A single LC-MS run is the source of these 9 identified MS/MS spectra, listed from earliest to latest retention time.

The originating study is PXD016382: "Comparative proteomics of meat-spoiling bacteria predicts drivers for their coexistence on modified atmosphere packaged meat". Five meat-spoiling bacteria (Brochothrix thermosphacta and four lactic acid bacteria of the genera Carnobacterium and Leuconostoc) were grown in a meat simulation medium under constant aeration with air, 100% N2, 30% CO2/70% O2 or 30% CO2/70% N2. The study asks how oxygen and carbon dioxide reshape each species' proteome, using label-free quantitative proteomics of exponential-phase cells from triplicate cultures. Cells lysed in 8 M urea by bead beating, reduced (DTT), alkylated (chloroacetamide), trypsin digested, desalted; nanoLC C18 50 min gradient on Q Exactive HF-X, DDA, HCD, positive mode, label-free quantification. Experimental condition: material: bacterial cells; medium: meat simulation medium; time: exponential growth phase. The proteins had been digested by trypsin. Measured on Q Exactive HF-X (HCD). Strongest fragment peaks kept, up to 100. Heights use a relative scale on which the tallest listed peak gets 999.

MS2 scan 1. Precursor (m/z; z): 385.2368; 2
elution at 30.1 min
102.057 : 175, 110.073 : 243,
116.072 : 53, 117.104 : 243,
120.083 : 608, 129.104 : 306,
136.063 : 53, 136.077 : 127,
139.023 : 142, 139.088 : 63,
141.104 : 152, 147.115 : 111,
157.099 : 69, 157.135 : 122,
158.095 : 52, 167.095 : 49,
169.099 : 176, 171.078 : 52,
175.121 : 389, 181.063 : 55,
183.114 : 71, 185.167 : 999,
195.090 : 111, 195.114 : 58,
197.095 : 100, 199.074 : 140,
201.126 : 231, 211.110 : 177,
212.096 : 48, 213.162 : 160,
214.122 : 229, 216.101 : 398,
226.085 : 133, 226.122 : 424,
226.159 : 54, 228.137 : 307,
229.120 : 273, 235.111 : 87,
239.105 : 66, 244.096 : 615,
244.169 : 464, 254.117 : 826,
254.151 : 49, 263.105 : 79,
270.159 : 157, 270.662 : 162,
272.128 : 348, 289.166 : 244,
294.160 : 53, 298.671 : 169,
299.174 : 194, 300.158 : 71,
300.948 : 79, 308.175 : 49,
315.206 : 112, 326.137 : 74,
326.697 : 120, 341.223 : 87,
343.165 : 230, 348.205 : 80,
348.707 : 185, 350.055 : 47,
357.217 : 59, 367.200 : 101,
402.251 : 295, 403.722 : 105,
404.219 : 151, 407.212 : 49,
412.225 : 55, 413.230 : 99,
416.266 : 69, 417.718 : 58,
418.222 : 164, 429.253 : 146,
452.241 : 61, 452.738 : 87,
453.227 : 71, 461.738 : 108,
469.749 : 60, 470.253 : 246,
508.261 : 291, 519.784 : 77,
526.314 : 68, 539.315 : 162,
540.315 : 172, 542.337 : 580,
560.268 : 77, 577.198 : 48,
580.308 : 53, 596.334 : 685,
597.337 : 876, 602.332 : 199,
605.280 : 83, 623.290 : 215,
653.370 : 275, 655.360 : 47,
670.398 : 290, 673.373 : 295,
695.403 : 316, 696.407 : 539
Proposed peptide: VQINAPK - highly likely
Chemical formula: C34H60N10O10; Mass error: +12.5 ppm; Bond coverage: 6 of 6; Measured neutral mass: 768.459 Da
Annotated peaks:
129.104: y1-18
147.115: y1
211.110: b2-17
226.159: y2-18
228.137: b2
244.169: y2
315.206: y3
341.223: b3
412.225: y4-17
429.253: y4
542.337: y5
653.370: y6-17
670.398: y6
Probable second peptide in the scan: IVNEVGHINR [z=3] - y1 175.121, b2 213.162, y2 289.166, y3 402.251, y4 539.315, y5 596.334, y6 695.403

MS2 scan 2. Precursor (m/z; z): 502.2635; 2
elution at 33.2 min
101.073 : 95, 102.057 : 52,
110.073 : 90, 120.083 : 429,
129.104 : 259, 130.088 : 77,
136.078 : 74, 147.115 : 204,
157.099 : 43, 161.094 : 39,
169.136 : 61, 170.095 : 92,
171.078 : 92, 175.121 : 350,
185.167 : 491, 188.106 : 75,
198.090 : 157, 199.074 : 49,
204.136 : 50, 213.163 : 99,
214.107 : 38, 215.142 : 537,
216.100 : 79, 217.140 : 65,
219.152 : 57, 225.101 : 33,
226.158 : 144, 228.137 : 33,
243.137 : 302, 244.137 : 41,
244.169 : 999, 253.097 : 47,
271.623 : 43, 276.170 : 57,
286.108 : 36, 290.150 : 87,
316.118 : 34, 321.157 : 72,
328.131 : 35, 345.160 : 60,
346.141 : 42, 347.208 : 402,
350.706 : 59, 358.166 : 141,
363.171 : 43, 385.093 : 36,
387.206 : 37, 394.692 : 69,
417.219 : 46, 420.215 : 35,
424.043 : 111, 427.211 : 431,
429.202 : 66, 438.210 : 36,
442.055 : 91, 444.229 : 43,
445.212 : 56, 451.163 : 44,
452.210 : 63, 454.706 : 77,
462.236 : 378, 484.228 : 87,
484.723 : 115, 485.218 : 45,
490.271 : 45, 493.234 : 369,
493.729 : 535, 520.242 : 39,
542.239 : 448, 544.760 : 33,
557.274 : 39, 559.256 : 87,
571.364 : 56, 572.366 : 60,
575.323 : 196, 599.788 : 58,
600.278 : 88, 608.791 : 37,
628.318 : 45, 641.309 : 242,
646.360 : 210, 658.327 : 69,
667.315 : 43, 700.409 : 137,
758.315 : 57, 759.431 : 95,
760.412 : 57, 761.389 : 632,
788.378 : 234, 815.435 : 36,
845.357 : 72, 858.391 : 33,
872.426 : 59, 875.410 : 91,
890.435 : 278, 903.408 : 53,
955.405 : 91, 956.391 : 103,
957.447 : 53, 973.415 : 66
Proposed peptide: TSDPLVESR - highly likely
Chemical formula: C41H70N12O17; Mass error: +14.2 ppm; Bond coverage: 4 of 8; Measured neutral mass: 1002.512 Da
Annotated peaks:
102.057: Imm-E
161.094: a2
171.078: b2-18
175.121: y1
286.108: b3-18
350.706: y6^2
490.271: y4
700.409: y6
815.435: y7

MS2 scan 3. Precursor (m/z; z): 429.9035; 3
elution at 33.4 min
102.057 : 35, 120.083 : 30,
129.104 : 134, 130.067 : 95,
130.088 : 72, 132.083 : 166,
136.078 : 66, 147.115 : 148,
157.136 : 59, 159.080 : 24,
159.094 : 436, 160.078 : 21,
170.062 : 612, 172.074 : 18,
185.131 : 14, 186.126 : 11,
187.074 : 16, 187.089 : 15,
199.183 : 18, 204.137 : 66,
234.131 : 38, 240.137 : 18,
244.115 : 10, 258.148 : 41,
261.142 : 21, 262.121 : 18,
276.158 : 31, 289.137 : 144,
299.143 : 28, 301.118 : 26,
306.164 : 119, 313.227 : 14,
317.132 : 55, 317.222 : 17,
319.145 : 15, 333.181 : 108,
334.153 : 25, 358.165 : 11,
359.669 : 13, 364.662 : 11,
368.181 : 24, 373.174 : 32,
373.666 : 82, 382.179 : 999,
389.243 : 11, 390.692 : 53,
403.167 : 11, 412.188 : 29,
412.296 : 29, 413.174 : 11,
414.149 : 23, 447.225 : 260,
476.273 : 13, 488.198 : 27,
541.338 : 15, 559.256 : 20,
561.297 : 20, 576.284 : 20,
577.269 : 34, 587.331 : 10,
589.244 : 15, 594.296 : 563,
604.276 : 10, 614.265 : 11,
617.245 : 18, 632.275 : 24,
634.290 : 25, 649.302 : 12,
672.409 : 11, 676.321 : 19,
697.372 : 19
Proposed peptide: KALVEADGDLEK - highly likely
Chemical formula: C55H94N14O21; Mass error: +13.1 ppm; Bond coverage: 8 of 11; Measured neutral mass: 1286.689 Da
Annotated peaks:
102.057: Imm-E
129.104: y1-18
130.067: y2-17^2
130.088: y1-17
147.115: y1
258.148: y2-18
276.158: y2
313.227: b3
389.243: y3
412.296: b4
541.338: b5
561.297: y5
676.321: y6

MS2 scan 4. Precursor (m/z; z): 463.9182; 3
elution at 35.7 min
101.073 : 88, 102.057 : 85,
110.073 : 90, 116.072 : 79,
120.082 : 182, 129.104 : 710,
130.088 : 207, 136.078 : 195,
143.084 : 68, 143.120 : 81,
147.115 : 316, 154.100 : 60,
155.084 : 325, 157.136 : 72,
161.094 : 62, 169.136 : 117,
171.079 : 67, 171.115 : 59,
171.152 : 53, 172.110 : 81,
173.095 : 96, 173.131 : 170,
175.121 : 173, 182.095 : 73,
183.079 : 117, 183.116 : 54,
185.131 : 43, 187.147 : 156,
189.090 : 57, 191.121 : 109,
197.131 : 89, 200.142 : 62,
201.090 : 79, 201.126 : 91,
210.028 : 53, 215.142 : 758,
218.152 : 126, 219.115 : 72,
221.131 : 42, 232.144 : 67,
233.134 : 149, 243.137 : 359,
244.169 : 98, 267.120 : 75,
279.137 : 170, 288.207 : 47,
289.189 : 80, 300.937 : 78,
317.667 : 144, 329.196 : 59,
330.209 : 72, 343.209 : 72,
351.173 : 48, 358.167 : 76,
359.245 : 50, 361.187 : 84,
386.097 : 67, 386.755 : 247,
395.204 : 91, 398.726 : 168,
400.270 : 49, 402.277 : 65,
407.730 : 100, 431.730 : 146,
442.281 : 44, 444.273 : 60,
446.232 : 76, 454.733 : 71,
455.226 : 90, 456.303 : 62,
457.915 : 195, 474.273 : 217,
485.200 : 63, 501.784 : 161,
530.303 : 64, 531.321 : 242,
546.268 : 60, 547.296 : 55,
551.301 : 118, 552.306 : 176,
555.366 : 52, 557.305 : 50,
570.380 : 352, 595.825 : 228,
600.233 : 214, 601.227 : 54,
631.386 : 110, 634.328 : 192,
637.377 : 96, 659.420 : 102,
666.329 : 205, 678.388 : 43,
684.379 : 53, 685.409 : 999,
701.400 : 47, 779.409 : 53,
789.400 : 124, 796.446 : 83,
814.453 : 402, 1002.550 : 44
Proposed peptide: QASTDDLKEIAAK - almost certain
Chemical formula: C58H100N16O23; Mass error: +13.0 ppm; Bond coverage: 11 of 12; Measured neutral mass: 1388.733 Da
Annotated peaks:
101.073: a1
102.057: Imm-E
129.104: y1-18
130.088: y1-17
147.115: y1
172.110: a2
182.095: b2-18
183.079: b2-17
200.142: y2-18
201.126: y2-17
218.152: y2
289.189: y3
330.209: y6^2
386.755: y7^2
402.277: y4
444.273: y8^2
457.915: p-18^3
501.784: y9^2
531.321: y5
552.306: y10^2
595.825: y11^2
600.233: b6-18
659.420: y6

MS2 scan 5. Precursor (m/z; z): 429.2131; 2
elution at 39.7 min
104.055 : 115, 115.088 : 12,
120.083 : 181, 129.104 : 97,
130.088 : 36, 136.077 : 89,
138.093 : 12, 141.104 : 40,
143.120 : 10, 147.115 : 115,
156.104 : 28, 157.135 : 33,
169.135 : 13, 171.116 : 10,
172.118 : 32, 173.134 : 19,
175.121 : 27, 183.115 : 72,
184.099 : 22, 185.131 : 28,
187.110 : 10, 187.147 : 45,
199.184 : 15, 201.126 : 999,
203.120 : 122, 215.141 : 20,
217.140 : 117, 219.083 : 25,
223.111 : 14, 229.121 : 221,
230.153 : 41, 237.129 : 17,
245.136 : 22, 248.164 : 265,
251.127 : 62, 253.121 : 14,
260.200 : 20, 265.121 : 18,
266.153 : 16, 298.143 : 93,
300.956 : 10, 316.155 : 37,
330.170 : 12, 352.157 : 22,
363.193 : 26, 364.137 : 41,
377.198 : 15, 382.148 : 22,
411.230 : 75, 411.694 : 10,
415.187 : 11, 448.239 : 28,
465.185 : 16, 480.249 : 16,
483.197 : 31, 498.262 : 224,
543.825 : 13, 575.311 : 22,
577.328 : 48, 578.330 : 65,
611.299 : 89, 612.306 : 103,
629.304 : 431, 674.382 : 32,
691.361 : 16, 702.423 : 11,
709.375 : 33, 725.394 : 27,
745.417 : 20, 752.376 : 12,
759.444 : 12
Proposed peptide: DLMSYTK - highly likely
Chemical formula: C37H60N8O13S; Mass error: +13.5 ppm; Bond coverage: 5 of 6; Measured neutral mass: 856.412 Da
Annotated peaks:
104.055: Imm-M
129.104: y1-18
130.088: y1-17
136.077: Imm-Y
147.115: y1
201.126: a2
217.140: internal LM-28
219.083: internal MS
229.121: b2
230.153: y2-18
237.129: internal YT-28
245.136: internal LM
248.164: y2
265.121: internal YT
352.157: internal SYT
364.137: internal MSY-18
382.148: internal MSY
411.230: y3
480.249: y4-18
483.197: internal MSYT
498.262: y4
611.299: y5-18
629.304: y5

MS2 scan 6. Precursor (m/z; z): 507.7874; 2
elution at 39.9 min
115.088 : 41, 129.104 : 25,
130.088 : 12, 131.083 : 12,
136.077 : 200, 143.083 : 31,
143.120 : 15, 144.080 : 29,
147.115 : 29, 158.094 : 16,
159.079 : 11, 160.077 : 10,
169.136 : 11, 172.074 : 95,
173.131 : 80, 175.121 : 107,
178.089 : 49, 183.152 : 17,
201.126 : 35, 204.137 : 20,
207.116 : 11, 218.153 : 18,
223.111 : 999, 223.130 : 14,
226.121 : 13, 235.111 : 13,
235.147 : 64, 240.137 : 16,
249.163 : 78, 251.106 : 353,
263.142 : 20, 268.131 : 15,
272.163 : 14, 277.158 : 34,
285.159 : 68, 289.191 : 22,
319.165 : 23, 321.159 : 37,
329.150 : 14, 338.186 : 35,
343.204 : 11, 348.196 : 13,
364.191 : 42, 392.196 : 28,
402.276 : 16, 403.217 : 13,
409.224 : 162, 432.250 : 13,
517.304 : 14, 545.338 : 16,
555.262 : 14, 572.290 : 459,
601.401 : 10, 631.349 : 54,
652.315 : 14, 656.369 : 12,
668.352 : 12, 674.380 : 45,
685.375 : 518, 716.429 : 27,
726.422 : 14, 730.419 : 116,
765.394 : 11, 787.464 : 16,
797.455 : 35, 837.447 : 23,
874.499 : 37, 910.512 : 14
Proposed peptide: NGIVNDLAAK - highly likely
Chemical formula: C43H75N13O15; Mass error: +9.5 ppm; Bond coverage: 8 of 9; Measured neutral mass: 1013.560 Da
Annotated peaks:
129.104: y1-18
130.088: y1-17
144.080: a2
147.115: y1
172.074: b2
201.126: y2-17
218.153: y2
268.131: b3-17
272.163: y3-17
285.159: b3
289.191: y3
402.276: y4
517.304: y5
631.349: y6
730.419: y7

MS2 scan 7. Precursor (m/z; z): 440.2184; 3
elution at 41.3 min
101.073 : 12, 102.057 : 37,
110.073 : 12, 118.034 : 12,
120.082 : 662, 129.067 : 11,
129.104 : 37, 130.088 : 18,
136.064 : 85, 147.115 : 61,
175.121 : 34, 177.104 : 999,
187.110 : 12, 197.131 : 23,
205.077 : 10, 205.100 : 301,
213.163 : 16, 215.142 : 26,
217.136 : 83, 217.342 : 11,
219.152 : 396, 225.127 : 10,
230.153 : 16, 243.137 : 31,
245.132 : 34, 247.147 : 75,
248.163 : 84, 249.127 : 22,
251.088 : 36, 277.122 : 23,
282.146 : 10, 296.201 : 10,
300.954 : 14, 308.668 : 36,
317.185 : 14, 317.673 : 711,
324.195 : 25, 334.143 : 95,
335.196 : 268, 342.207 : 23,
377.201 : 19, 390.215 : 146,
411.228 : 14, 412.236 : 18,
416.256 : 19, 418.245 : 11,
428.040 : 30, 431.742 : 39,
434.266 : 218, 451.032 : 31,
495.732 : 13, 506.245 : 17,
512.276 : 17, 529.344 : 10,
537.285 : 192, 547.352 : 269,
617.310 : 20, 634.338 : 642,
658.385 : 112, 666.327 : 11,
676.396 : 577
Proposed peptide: TNIHEAFEAMR - highly likely
Chemical formula: C56H87N17O18S; Mass error: +15.0 ppm; Bond coverage: 5 of 10; Measured neutral mass: 1317.633 Da
Annotated peaks:
102.057: Imm-E
110.073: Imm-H
120.082: Imm-F
175.121: y1
377.201: y3
495.732: y8^2
506.245: y4
666.327: b6

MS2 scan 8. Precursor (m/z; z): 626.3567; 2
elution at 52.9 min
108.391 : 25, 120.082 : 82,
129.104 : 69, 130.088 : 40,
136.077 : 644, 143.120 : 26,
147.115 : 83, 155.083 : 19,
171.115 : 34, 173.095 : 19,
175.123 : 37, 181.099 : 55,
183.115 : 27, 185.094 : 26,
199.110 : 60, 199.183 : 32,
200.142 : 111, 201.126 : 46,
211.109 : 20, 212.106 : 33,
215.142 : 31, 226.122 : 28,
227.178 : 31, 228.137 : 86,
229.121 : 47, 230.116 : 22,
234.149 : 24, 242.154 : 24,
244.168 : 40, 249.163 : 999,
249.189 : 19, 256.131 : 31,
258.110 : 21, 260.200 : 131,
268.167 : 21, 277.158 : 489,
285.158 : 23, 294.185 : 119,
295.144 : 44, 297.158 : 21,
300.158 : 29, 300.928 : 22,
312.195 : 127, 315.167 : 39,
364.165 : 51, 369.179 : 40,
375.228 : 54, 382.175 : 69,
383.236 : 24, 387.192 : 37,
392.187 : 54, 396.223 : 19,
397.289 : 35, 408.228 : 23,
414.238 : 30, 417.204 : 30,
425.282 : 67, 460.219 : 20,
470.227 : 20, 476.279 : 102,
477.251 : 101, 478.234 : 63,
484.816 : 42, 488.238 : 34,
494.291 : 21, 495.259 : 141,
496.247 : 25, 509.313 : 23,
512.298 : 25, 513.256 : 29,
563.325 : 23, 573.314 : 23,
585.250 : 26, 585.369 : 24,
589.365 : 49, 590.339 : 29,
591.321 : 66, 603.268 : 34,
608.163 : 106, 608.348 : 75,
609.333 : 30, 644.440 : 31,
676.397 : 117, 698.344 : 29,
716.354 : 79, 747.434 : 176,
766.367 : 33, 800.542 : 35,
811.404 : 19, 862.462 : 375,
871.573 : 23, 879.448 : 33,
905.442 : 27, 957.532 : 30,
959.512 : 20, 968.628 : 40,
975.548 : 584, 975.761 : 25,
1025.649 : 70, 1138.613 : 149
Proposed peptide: IYLDASLTDIK - almost certain
Chemical formula: C57H94N12O19; Mass error: +18.4 ppm; Bond coverage: 10 of 10; Measured neutral mass: 1250.699 Da
Annotated peaks:
129.104: y1-18
130.088: y1-17
136.077: Imm-Y
147.115: y1
183.115: internal SL-18
201.126: internal SL
215.142: internal LT
229.121: internal LD
249.163: a2
260.200: y2
277.158: b2
300.158: internal LDA
375.228: y3
387.192: internal LDAS
392.187: internal YLD
417.204: internal SLTD
476.279: y4
589.365: y5
676.397: y6
747.434: y7
862.462: y8
957.532: y9-18
975.548: y9
1138.613: y10
Probable second peptide in the scan: NLGPAGVTVAIIK [z=2] - b2 228.137, b3 285.158, y6 644.440, y9 871.573, y10 968.628, y11 1025.649

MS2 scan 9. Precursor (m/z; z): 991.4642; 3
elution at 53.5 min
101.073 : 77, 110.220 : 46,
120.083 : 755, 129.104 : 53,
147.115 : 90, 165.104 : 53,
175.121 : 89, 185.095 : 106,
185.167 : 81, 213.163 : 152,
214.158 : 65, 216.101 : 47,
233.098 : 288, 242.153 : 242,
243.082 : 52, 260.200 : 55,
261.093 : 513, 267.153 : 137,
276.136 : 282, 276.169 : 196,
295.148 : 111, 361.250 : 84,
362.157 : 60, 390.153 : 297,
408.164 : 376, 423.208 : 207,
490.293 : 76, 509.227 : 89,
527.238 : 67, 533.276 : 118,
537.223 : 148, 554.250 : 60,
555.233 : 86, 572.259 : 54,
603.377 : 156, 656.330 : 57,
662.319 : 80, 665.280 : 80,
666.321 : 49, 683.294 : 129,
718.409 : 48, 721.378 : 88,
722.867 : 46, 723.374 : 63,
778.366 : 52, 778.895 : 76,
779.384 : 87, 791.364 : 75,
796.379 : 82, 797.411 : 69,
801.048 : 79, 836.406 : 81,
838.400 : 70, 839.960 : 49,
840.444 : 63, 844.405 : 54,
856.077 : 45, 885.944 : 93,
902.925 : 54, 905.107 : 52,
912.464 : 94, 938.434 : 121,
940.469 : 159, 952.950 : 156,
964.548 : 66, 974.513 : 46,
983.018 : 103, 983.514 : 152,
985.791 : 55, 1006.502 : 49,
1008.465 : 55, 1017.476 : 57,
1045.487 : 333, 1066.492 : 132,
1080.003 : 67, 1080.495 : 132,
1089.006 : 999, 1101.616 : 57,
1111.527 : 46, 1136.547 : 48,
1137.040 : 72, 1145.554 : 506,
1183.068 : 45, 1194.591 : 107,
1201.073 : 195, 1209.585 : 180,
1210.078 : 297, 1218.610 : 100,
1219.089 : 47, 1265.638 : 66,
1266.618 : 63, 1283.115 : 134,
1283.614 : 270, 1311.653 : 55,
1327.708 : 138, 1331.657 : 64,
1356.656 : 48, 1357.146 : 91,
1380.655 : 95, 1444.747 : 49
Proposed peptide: EMFFQISGQTEDDLHKQFEEGAETR - almost certain
Chemical formula: C128H190N34O46S; Mass error: +13.9 ppm; Bond coverage: 17 of 24; Measured neutral mass: 2971.371 Da
Annotated peaks:
101.073: Imm-Q
120.083: Imm-F
175.121: y1
214.158: internal QI-28
233.098: a2
242.153: internal QI
243.082: b2-18
261.093: b2
267.153: internal FF-28
276.136: internal FQ
276.169: y2
295.148: internal FF
390.153: b3-18
408.164: b3
423.208: internal FFQ
527.238: a4
533.276: y5
537.223: b4-18
554.250: internal MFFQ
555.233: b4
662.319: y6
665.280: b5-18
683.294: b5
722.867: y12^2
723.374: y12^2 iso1
778.366: b6-18
791.364: y7
796.379: b6
938.434: y8
952.950: y16^2
985.791: p-17^3
1008.465: y17-17^2
1045.487: y18^2
1066.492: y9
1080.003: y19-18^2
1080.495: y19-17^2
1089.006: y19^2
1136.547: y20-18^2
1137.040: y20-17^2
1145.554: y20^2
1194.591: y10
1201.073: y21-17^2
1209.585: y21^2
1210.078: y21^2 iso1
1283.115: y22^2
1283.614: y22^2 iso1
1331.657: y11
1356.656: y23^2
1444.747: y12
Probable second peptide in the scan: VLVDDNPEHFVDIETIK [z=2] - y1 147.115, b2 213.163, y2 260.200, y3 361.250, y4 490.293, y5 603.377, b6 656.330, y6 718.409, y8 964.548, b11 1265.638, y11 1327.708, b12 1380.655